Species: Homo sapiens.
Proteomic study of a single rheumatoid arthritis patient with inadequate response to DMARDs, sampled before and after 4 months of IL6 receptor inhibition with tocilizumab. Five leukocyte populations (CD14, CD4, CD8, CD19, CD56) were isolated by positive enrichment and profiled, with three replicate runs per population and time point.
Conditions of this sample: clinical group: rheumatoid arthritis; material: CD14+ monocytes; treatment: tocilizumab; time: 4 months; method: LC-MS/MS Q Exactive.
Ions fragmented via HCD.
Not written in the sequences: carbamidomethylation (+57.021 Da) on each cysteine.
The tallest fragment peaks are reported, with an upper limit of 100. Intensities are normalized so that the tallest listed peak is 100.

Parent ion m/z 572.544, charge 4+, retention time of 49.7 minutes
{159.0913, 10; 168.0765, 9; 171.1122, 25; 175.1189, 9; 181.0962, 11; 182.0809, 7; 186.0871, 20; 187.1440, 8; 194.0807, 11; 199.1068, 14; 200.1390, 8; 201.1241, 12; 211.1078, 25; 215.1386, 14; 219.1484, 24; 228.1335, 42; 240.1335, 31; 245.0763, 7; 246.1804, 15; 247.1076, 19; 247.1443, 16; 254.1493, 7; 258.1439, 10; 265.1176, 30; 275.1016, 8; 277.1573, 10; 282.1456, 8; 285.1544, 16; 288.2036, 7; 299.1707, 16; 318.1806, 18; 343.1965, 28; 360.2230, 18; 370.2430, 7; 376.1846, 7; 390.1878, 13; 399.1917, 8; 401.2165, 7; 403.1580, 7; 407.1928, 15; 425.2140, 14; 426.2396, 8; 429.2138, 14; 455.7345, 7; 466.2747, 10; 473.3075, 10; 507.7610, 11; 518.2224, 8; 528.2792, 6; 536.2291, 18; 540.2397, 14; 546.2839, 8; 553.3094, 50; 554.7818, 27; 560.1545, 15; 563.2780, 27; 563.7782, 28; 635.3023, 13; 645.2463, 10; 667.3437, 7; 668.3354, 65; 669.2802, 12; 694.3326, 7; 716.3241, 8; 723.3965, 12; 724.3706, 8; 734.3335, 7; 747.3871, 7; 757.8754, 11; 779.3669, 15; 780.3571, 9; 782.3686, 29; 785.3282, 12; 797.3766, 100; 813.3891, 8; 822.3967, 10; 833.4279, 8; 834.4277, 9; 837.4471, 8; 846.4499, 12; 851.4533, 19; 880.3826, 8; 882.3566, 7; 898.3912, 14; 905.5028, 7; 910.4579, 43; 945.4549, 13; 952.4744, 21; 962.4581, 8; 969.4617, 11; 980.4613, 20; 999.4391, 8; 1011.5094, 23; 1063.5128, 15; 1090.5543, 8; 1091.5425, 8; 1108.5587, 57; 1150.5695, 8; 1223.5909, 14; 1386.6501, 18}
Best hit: VQGIFVEKYDPTIEDSYRK, high
Mods: none
Chemical formula: C104H159N25O33
Monoisotopic mass: 2286.1532 Da
Share of listed intensity explained: 45%
Measured neutral mass: 2286.147 Da
Identified fragments:
200.1390  a2
211.1078  b2-17
228.1335  b2
277.1573  y4^2
285.1544  b3
299.1707  int QGI
318.1806  int GIF
376.1846  int FVE
390.1878  y6-18^2
399.1917  y6^2
407.1928  int KYD
455.7345  y7^2
466.2747  y3
528.2792  b5-17
536.2291  int EKYD
553.3094  y4
554.7818  y9^2
668.3354  y5
757.8754  y12^2
779.3669  y6-18
780.3571  y6-17
797.3766  y6
813.3891  y13-18^2
822.3967  y13^2
910.4579  y7
945.4549  y15^2
1011.5094  y8
1090.5543  y9-18
1091.5425  y9-17
1108.5587  y9
1223.5909  y10
1386.6501  y11